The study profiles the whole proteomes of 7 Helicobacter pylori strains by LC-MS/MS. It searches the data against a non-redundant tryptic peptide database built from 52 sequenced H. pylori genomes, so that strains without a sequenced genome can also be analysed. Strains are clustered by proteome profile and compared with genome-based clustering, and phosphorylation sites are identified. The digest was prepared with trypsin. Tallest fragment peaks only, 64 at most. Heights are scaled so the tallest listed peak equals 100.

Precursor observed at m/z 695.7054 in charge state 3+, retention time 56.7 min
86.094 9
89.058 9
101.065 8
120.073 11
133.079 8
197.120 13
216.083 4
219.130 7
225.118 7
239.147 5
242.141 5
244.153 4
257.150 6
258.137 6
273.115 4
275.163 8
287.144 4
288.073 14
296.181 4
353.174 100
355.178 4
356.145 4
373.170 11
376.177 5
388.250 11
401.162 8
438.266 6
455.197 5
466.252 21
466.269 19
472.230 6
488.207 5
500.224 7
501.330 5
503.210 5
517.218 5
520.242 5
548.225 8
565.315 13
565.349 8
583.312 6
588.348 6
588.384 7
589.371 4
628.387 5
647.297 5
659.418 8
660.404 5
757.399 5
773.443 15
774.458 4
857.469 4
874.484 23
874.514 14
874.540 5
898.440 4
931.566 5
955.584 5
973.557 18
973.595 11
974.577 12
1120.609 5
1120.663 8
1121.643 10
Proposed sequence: [Gln->pyro-Glu]-QIQLVGDDLFVTNASLLQK, probability 45% or [Gln->pyro-Glu]-QIQLVGDDLFVTNASILQK, probability 45%
Mass alone cannot separate the I and L versions.
Observed mass: 2084.094 Da
Peak identities (first sequence): 86.09 (imm(L/I)), 225.12 (b2), 258.14 (y2-NH3), 353.17 (b3), 388.25 (y3), 438.27 (a4), 466.27 (b4), 501.33 (y4), 659.42 (y6), 773.44 (y7), 857.47 (y8-NH3), 874.51 (y8), 973.56 (y9), 1120.61 (y10)